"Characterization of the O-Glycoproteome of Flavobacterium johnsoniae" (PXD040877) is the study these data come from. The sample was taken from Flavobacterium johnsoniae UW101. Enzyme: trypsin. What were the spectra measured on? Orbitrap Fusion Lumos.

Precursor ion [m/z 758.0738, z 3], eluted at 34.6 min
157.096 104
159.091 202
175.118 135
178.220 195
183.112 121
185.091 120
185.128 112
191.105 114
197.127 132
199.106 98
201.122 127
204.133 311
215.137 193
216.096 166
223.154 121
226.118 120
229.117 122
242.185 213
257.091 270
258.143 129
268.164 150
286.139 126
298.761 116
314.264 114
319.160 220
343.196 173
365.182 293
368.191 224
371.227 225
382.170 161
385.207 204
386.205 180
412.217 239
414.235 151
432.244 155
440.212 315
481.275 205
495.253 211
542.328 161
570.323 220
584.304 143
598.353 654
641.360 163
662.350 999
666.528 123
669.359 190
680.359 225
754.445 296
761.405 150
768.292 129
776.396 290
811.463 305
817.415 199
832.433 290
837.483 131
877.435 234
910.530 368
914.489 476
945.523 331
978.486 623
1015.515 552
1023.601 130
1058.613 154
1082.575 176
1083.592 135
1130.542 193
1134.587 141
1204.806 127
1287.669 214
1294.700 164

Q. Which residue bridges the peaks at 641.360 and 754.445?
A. The match is leucine or isoleucine (L/I): gap 113.085, residue mass 113.084.

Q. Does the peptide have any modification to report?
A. Yes, this peptide carries oxidation on M20.

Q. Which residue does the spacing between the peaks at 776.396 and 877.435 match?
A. Measured gap 101.039 versus residue mass 101.048: a match to threonine (T).

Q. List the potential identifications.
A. IKEAQALGVLDGVTTNPSLM[+15.9949]AK - high

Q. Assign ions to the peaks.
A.
201.122,y2-NH3
242.185,b2
258.143,internal GVT
286.139,internal LDG
365.182,y3
371.227,b3
385.207,internal GVLD
412.217,internal NPSL
542.328,a5
570.323,b5
598.353,y6-CH4SO
641.360,b6
662.350,y6
754.445,b7
776.396,y7
811.463,b8
877.435,y8
910.530,b9
914.489,y9-CH4SO
945.523,b19-H2O++
978.486,y9
1023.601,b10
1134.587,y11

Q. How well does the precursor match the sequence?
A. The theoretical m/z is 758.0788, which gives an error of -6.5 ppm.

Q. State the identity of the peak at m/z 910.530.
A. You are looking at b9 at m/z 910.530, which corresponds to the first 9 residues (IKEAQALGV), charge 1+.

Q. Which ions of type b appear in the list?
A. b2, b3, b5, b6, b7, b8, b9 and b10.